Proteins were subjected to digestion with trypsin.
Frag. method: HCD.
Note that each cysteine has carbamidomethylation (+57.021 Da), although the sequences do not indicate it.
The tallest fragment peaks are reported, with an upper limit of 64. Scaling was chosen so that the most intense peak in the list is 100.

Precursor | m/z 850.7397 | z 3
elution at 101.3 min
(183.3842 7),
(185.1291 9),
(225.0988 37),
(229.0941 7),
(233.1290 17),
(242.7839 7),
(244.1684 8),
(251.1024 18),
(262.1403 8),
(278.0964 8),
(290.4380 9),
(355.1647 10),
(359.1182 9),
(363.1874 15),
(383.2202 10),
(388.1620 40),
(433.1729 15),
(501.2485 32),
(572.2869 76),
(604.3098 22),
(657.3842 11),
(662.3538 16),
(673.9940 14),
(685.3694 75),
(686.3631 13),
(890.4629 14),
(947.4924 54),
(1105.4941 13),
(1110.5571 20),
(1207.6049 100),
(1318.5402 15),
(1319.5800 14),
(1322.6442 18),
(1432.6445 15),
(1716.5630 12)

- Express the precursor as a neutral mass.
  That works out to 2549.197 Da: (m/z − 1.00728) × 3.

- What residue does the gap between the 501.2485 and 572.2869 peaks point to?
  The residue mass of alanine (A) is 71.0371, which matches the gap of 71.0384.

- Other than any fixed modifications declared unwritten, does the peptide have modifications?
  Modifications to report: none.

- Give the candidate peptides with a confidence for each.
  SHYLALWNNEDPYGDIWLTDK (0.99)

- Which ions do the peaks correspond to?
  y10 (1207.6049) | b5 (572.2869) | b6 (685.3694) | y8 (947.4924) | b3 (388.1620) | b2 (225.0988) | b4 (501.2485) | y10++ (604.3098) | y9 (1110.5571) | y11 (1322.6442) | y5 (662.3538) | y3 (363.1874) | internal-DPYG (433.1729) | y7 (890.4629) | internal-LA (185.1291) | y2 (262.1403) | internal-NN (229.0941)